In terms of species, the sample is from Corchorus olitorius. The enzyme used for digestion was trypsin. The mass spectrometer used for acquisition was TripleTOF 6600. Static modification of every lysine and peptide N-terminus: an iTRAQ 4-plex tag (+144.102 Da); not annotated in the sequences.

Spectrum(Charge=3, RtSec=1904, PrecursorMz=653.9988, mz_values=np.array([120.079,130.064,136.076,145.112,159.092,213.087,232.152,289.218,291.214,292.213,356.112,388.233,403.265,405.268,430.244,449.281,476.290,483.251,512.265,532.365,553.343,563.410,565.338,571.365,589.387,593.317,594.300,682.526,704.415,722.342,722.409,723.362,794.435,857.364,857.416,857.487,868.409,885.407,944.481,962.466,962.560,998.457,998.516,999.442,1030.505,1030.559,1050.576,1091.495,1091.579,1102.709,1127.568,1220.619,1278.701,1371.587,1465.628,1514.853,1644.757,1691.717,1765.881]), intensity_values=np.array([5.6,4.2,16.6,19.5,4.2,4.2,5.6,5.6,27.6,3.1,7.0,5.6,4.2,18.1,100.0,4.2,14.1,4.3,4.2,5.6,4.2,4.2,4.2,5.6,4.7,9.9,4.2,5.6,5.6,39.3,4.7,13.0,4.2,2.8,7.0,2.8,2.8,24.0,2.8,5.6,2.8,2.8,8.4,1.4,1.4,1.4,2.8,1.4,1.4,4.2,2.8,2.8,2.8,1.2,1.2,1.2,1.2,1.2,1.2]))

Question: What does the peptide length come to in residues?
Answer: 14 amino acid residues.

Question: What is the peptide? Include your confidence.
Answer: GIDYEYIEEDLANK
Estimated probability: 0.99

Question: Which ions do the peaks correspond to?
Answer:
b3 430.244
b5 722.342
y1 291.214
b6 885.407
whole tag 145.112
y2 405.268
immonium Y 136.076
y3 476.290
b4 593.317
b7 998.516
a6 857.416
y2-NH3 388.233
y4-H2O 571.365
y5 704.415
y7 962.466
y4 589.387
y1 13C 292.213
y7-H2O 944.481
b8 1127.568
y9-H2O 1220.619
b10 1371.587

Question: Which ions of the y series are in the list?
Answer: y1, y2, y3, y4, y5 and y7.

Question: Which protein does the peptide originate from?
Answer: Glutathione S-transferase (COLO4_34332, A0A1R3GLU3), residues 31 to 44.

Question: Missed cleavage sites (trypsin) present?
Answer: No missed sites.